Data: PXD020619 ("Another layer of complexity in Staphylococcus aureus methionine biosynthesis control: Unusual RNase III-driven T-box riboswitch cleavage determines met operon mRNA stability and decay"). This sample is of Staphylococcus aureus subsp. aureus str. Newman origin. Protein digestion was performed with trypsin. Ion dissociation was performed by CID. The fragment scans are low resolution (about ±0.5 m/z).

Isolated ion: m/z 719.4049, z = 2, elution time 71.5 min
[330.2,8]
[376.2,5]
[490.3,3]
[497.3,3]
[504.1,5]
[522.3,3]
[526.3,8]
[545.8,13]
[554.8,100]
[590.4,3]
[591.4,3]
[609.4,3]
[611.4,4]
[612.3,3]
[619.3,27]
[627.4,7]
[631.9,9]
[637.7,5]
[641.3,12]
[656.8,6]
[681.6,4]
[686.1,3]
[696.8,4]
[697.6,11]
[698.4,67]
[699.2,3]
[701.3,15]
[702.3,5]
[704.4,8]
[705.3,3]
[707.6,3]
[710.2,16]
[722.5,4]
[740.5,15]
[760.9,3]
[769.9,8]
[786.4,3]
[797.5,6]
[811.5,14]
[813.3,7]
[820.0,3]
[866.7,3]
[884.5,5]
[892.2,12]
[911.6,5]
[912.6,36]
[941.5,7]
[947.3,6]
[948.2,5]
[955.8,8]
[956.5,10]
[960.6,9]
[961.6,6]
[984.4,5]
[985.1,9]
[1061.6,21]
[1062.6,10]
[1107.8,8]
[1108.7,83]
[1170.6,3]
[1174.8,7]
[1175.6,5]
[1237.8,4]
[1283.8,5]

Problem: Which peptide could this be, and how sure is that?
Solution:
* SLEPVTIGSGTQIK(+8.01) (99%)

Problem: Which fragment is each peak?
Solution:
497.3 y4
641.3 y6
698.4 y7
811.5 y8
912.6 y9
1108.7 y11
554.8 y11^2
1237.8 y12
619.3 y12^2
330.2 b3
526.3 b5
627.4 b6
740.5 b7
797.5 b8
884.5 b9
941.5 b10
1170.6 b12
1283.8 b13
545.8 y11-H2O^2
609.4 b6-H2O
722.5 b7-H2O

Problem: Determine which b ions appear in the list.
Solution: b3, b5, b6, b7, b8, b9, b10, b12 and b13.

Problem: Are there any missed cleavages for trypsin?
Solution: None.

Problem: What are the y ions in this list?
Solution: y4, y6, y7, y8, y9, y11 and y12.